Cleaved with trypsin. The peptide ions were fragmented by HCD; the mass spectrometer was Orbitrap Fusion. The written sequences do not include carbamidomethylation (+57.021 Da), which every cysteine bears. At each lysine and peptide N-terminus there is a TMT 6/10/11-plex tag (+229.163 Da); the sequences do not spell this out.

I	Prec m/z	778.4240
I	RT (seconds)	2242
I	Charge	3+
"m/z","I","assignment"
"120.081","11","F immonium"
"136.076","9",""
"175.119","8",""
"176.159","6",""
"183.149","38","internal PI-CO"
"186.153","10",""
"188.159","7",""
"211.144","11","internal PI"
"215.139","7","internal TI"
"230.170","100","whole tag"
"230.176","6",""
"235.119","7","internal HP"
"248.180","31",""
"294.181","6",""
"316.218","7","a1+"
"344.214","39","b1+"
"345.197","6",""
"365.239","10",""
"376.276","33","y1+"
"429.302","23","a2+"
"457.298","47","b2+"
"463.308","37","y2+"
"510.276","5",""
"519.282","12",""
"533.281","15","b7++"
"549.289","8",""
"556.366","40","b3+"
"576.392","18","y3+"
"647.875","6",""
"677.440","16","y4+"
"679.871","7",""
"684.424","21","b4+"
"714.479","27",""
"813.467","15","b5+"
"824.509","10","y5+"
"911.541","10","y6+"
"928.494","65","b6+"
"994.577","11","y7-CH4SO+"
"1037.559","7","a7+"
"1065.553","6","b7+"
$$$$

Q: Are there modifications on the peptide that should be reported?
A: The answer is yes: oxidation on M10.

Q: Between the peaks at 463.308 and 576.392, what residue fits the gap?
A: They sit 113.084 apart, and that matches leucine or isoleucine (L/I) (residue mass 113.084).

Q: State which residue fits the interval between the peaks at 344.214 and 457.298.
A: The two peaks differ by 113.084; this matches leucine or isoleucine (L/I), residue mass 113.084.

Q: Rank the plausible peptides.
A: NIVQEDHPIM(ox)SFTISK (confident)

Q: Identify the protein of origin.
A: WD repeat-containing protein 26 (Wdr26, F1LTR1), residues 374 to 389.

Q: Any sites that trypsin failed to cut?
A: No.

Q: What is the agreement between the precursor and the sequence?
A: The error is 0.0 ppm relative to the theoretical m/z of 778.4240.